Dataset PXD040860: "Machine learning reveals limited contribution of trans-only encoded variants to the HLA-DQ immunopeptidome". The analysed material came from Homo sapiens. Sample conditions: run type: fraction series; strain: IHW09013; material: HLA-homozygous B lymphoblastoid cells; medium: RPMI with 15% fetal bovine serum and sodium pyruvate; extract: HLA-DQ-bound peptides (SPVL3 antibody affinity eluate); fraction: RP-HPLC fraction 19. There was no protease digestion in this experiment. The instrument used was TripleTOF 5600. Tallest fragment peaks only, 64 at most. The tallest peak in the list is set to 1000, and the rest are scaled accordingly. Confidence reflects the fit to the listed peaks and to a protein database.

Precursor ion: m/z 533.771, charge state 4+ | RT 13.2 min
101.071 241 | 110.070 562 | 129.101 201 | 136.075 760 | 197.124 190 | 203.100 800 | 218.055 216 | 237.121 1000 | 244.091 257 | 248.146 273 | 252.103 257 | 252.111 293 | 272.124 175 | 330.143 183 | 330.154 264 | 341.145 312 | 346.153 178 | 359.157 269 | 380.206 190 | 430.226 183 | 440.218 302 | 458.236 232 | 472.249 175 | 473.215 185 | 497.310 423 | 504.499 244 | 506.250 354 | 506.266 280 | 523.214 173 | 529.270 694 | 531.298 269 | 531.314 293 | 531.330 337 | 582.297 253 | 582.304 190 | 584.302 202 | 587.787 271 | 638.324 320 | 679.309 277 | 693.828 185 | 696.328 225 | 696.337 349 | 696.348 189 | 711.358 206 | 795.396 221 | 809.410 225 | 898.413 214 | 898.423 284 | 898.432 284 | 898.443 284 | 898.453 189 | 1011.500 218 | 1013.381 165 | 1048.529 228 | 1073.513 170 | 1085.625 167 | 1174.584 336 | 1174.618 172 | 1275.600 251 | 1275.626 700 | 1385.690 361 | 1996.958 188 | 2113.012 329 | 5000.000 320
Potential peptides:
#1 VPSSSLGTQTYICNVNHKPS (90%)
Mods: none
Monoisotopic mass: 2131.0368 Da
Observed mass: 2131.055 Da
Residues whose order the peaks leave open: V1-P2, L6-Q9, N14-V15, N16-K18, P19-S20
Fragment ions: 101.071 is Imm-Q, 110.070 is Imm-H, 136.075 is Imm-Y, 197.124 is b2, 203.100 is y2, 272.124 is internal PSS, 359.157 is internal PSSS, 380.206 is internal NHK, 430.226 is a5, 440.218 is b5-H2O, 458.236 is b5, 506.250 is y9++, 506.266 is internal QTYI, 529.270 is prec-H2O++++, 582.297 is y5, 587.787 is y10++, 638.324 is y11++, 693.828 is y12-NH3++, 711.358 is b8-H2O, 795.396 is y7, 898.423 is y8, 1011.500 is y9, 1174.584 is y10, 1275.626 is y11, 1385.690 is y12-H2O